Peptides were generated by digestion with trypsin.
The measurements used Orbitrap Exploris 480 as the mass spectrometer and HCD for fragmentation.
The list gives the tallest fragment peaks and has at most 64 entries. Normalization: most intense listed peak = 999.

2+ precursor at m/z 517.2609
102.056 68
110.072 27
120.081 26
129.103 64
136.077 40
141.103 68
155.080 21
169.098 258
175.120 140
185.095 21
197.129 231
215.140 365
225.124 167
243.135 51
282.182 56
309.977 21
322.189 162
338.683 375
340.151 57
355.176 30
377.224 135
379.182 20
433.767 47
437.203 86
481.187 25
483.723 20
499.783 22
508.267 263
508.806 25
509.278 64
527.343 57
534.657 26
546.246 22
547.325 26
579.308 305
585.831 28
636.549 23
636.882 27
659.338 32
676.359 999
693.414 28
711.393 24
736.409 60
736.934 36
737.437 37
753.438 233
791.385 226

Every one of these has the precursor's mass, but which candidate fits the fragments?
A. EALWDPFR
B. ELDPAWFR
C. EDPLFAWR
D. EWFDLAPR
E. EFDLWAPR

ELDPAWFR (B). Ion types: b and y; matched: 2 for A, 8 for B, 2 for C, 1 for D and 1 for E.

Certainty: very strong
Fragment ions:
676.36 y5
338.68 y5 2+
215.14 a2
579.31 y4
508.27 y3
169.10 internal PA
791.39 y6
225.12 b2-H2O
322.19 y2
175.12 y1
437.20 b4-H2O
102.06 a1
141.10 internal PA-CO
340.15 b3-H2O
243.14 b2
659.34 y5-NH3
355.18 internal PAW
120.08 immonium F